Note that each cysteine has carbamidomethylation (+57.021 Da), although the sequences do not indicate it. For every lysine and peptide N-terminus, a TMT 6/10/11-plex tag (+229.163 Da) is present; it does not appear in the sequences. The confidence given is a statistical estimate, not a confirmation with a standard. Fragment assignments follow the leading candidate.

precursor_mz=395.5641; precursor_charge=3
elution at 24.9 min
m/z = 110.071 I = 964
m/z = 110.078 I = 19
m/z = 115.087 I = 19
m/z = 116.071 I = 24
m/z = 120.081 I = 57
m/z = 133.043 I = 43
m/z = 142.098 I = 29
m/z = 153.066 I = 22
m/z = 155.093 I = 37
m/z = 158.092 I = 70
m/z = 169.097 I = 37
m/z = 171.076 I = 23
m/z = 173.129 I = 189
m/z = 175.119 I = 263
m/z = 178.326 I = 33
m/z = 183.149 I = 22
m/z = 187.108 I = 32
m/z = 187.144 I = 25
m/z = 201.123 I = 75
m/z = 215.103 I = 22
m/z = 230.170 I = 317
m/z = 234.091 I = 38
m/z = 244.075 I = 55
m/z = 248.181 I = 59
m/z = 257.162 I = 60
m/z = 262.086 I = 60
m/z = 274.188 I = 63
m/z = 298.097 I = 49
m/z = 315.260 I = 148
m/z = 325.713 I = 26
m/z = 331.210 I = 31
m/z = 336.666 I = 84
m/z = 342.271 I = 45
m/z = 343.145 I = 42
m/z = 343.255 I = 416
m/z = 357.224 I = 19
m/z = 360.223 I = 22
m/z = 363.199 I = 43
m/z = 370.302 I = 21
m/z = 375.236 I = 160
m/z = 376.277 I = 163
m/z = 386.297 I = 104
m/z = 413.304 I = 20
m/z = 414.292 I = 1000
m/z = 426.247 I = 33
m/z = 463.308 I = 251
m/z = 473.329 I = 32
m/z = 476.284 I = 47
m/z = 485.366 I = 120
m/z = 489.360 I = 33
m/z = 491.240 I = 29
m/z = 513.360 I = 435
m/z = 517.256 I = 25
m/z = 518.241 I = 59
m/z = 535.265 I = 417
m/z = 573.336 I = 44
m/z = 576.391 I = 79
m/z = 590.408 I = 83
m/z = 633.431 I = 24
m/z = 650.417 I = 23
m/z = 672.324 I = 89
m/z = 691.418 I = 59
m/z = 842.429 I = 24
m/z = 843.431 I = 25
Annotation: 414.292 -> b2 | 110.071 -> H immonium | 513.360 -> b3 | 535.265 -> y4 | 343.255 -> b1 | 230.170 -> cleaved tag | 175.119 -> y1 | 173.129 -> int(TV-CO) | 375.236 -> y3 | 315.260 -> a1 | 485.366 -> a3 | 386.297 -> a2 | 672.324 -> y5 | 336.666 -> y5++ | 201.123 -> int(TV) | 158.092 -> y1-NH3 | 274.188 -> y2 | 262.086 -> int(CT) | 257.162 -> y2-NH3 | 518.241 -> y4-NH3 | 244.075 -> int(CT-H2O) | 298.097 -> int(HC) | 133.043 -> C(cam) immonium | 234.091 -> int(CT-CO) | 325.713 -> b4++ | 843.431 -> y7 M+1 | 517.256 -> y4-H2O | 842.429 -> y7 | 650.417 -> b4 | 357.224 -> y3-H2O
Best candidate: IAVHCTVR
Confidence: almost certain, 99%
Mods: only the fixed ones | Molecular formula: C48[13C]4H90N15[15N]O13S | Theoretical neutral mass: 1183.6699 Da | Mass error: +0.5 ppm | Intensity explained: 78% | Bond coverage: 7 of 7 | Source protein: Large ribosomal subunit protein uL5 (RPL11, P62913) | Position in protein: 68-75 | Order not fixed by the main ion series: none

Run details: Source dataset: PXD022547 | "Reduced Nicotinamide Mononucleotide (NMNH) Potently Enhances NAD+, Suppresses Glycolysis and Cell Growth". Organism: Homo sapiens. Recorded for this sample: material: cultured cells. The peptides come from proteins digested with trypsin. The instrument in this experiment was Orbitrap Fusion Lumos; ions were fragmented by HCD.